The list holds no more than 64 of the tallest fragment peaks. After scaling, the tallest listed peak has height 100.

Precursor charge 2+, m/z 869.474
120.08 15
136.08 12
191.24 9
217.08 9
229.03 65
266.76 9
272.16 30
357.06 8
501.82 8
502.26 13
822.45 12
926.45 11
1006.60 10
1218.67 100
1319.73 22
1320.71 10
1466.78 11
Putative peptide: TGLFTPDLAFEATVKK (90%)
Modified residues: none
Monoisotopic mass: 1736.9349 Da
Order not fixed by the main ion series: T1-L3, P6-D7, L8-K16
Annotated peaks: 1006.60 -> y9, 1218.67 -> y11, 1319.73 -> y12, 1466.78 -> y13, 272.16 -> b3, 502.26 -> b5-H2O, 120.08 -> immonium F

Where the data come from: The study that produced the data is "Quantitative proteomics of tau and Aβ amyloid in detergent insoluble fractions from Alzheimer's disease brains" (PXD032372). Derived from Homo sapiens. Recorded for this sample: material: frontal cortex; clinical group: Alzheimer's disease. The proteins were cleaved with trypsin. Fragmentation: HCD; instrument: Orbitrap Eclipse.